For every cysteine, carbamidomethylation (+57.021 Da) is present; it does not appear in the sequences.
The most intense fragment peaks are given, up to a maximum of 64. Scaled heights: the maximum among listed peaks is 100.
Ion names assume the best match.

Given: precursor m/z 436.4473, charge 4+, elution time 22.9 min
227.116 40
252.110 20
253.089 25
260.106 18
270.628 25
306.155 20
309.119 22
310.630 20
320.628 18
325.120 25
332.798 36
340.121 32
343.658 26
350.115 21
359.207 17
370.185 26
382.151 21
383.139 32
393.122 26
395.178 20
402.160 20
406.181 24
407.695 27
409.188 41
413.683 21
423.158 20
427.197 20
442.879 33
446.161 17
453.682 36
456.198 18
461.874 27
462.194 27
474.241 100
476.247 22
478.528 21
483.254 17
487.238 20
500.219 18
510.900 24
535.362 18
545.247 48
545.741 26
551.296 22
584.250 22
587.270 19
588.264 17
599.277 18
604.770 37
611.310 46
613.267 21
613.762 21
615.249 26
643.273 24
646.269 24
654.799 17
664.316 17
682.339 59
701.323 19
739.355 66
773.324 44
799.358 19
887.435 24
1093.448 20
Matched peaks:
y(4) 474.24
y(5) +H 611.31
y(5)²⁺ 306.16
y(6) +A 682.34
y(7) +G 739.36
y(7)²⁺ 370.19
y(9)²⁺ +SF 487.24
y(11)²⁺ +HD 613.27
y(11)³⁺ 409.19
y(13)³⁺ +GT 461.87
y(14)³⁺ +F 510.90
y(11)-NH3²⁺ 604.77
y(12)-H2O²⁺ 654.80
b(5)-H2O 500.22
Leading candidate: DPFGTHDSFGAHNNAR
Assignment confidence: high
Formula: C74H103N25O25
Explained intensity: 30%
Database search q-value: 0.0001
Protein: Lysine--tRNA ligase (lysS, B8GXH3)
Residues: 142-157
Protein's organism: Caulobacter vibrioides
Measured neutral mass: 1741.760 Da

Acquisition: Species: Caulobacter vibrioides NA1000. Sample details: strain: NA1000; material: whole cells. Proteolytic enzyme: trypsin. Acquisition instrument: timsTOF Pro.